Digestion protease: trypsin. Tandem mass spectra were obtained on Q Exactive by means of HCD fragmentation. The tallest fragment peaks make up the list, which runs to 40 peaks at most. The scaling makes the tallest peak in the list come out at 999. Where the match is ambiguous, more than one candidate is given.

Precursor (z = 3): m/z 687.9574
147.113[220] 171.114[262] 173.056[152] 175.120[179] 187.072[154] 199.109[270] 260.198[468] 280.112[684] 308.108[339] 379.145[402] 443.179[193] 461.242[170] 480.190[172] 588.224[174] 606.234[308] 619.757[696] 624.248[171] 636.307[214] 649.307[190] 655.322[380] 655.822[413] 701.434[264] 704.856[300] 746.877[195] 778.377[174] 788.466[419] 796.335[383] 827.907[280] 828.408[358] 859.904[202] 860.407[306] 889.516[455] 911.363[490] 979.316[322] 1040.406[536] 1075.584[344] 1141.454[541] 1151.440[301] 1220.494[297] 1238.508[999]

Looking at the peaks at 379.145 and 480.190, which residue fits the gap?
A residue mass of 101.048, that of threonine (T), matches the observed gap of 101.045.

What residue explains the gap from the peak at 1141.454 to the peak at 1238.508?
The gap is 97.054, which matches proline (P), residue mass 97.053.

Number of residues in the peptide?
The peptide is 18 residues long.

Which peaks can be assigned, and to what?
y1 at 147.113; int. TP-CO at 171.114; int. TP at 199.109; y2 at 260.198; a2 at 280.112; b2 at 308.108; b3 at 379.145; int. PTED at 443.179; b4 at 480.190; b6-H2O at 606.234; y10++ at 619.757; b6 at 624.248; y5 at 636.307; y6 at 796.335; y7 at 911.363; y8 at 1040.406; y9 at 1141.454; y10-H2O at 1220.494; y10 at 1238.508

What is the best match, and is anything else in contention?
* C[Carbamidomethyl]FATGSVTPTEDC[Carbamidomethyl]C[Carbamidomethyl]TDLK (near certain, 99%)

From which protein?
Non-specific lipid transfer protein GPI-anchored 28 (LTPG28, Q1G3I0, Arabidopsis thaliana), residues 47 to 64; the same sequence is also encoded elsewhere (other genes: 2).

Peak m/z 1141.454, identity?
m/z 1141.454 is y9: the last 9 residues (TEDCCTDLK), charge 1+.

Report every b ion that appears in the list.
b2, b3, b4 and b6.